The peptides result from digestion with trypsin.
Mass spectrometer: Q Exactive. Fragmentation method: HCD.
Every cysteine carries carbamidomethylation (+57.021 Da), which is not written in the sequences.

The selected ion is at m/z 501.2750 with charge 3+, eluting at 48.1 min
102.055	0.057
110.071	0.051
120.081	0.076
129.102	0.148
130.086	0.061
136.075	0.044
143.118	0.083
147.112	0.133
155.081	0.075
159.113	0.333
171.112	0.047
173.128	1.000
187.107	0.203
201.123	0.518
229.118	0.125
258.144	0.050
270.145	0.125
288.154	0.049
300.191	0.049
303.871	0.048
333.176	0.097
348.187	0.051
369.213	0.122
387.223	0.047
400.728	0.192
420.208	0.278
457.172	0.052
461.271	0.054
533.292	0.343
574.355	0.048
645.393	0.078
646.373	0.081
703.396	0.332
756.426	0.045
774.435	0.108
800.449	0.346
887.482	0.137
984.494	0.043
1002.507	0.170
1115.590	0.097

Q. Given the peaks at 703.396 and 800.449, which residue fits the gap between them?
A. Here the gap is 97.053, a match for proline (P) with its residue mass of 97.053.

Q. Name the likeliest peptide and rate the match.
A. {"SISVIDSPGILSGEK": 0.99}

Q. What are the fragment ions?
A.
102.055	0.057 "imm(E)"
110.071	0.051 "?"
120.081	0.076 "?"
129.102	0.148 "y1-18"
130.086	0.061 "y1-17"
136.075	0.044 "?"
143.118	0.083 "internal GI-28"
147.112	0.133 "y1"
155.081	0.075 "internal PG"
159.113	0.333 "internal SV-28"
171.112	0.047 "internal GI"
173.128	1.000 "a2"
187.107	0.203 "internal SV"
201.123	0.518 "b2"
229.118	0.125 "internal ID"
258.144	0.050 "y2-18"
270.145	0.125 "b3-18"
288.154	0.049 "b3"
300.191	0.049 "internal ISV"
303.871	0.048 "?"
333.176	0.097 "y3"
348.187	0.051 "?"
369.213	0.122 "b4-18"
387.223	0.047 "b4"
400.728	0.192 "y8(2+)"
420.208	0.278 "y4"
457.172	0.052 "?"
461.271	0.054 "?"
533.292	0.343 "y5"
574.355	0.048 "?"
645.393	0.078 "?"
646.373	0.081 "y6"
703.396	0.332 "y7"
756.426	0.045 "?"
774.435	0.108 "?"
800.449	0.346 "y8"
887.482	0.137 "y9"
984.494	0.043 "y10-18"
1002.507	0.170 "y10"
1115.590	0.097 "y11"